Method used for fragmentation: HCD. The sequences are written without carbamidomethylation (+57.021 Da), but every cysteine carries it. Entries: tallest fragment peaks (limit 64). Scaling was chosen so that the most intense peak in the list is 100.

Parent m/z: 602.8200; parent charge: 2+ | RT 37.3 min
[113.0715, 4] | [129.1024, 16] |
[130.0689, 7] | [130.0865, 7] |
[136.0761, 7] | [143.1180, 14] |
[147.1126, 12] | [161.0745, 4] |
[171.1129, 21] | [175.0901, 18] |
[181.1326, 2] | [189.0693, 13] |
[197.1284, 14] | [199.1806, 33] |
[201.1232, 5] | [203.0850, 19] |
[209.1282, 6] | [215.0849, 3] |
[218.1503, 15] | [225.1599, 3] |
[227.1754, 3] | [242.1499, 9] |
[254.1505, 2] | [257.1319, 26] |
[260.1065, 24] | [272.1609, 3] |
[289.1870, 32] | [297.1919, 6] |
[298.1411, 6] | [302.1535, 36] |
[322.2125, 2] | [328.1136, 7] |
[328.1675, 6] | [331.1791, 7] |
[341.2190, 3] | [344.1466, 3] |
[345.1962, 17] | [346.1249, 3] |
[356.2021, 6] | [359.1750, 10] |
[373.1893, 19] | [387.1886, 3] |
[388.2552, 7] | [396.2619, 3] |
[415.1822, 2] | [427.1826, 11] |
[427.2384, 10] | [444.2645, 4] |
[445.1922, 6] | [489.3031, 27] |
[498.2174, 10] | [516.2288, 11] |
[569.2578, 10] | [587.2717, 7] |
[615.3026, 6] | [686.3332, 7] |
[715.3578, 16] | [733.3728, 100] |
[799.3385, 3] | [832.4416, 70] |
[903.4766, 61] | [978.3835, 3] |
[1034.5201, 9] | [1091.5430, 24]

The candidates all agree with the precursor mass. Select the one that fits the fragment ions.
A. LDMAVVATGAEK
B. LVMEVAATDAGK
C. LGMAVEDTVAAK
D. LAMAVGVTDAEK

LGMAVEDTVAAK (C).

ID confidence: good, 90%
What each peak is: 129.1024 is y1-H2O; 130.0865 is y1-NH3; 143.1180 is a2; 147.1126 is y1; 161.0745 is internal GM-CO; 171.1129 is b2; 175.0901 is internal MA-CO; 189.0693 is internal GM; 201.1232 is y2-NH3; 203.0850 is internal MA; 218.1503 is y2; 242.1499 is internal VAA; 260.1065 is internal GMA; 272.1609 is y3-NH3; 289.1870 is y3; 302.1535 is b3; 328.1136 is internal EDT-H2O; 344.1466 is internal VED; 345.1962 is a4; 346.1249 is internal EDT; 359.1750 is internal GMAV; 373.1893 is b4; 387.1886 is internal DTVA; 388.2552 is y4; 415.1822 is internal AVED; 445.1922 is internal VEDT; 489.3031 is y5; 715.3578 is y7-H2O; 733.3728 is y7; 832.4416 is y8; 903.4766 is y9; 1034.5201 is y10; 1091.5430 is y11